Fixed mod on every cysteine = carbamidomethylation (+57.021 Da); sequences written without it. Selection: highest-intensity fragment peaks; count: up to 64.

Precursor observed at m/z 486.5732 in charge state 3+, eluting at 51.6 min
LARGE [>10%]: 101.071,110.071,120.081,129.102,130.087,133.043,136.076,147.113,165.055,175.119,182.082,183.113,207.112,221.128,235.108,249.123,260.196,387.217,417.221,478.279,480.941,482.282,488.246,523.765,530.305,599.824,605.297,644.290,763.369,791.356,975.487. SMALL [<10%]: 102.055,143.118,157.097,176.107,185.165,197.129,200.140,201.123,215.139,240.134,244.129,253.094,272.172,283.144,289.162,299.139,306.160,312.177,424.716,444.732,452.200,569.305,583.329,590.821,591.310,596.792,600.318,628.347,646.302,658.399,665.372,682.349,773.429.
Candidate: TFYASDDKLQNR
Certainty: very high, 99%
Modifications: none
Formula: C63H96N18O22
Calculated mass: 1456.6947 Da
Precursor error: +2.1 ppm
Backbone bonds with an ion: 10 of 11
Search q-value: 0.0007
Peptide ends: one end was not made by the enzyme
Peak labels: 175.119 (y1+) | 289.162 (y2+) | 417.221 (y3+) | 530.305 (y4+) | 658.399 (y5+) | 773.429 (y6+) | 387.217 (y6++) | 444.732 (y7++) | 975.487 (y8+) | 488.246 (y8++) | 523.765 (y9++) | 605.297 (y10++) | 249.123 (b2+) | 221.128 (a2+) | 207.112 (int(YA-CO)) | 235.108 (int(YA)) | 244.129 (int(DK)) | 101.071 (imm(Q)) | 120.081 (imm(F)) | 136.076 (imm(Y))

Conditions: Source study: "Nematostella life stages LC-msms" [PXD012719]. The sample was sourced from Nematostella vectensis. The protein sample was treated with trypsin for digestion. Instrument = Q Exactive; fragmentation = HCD.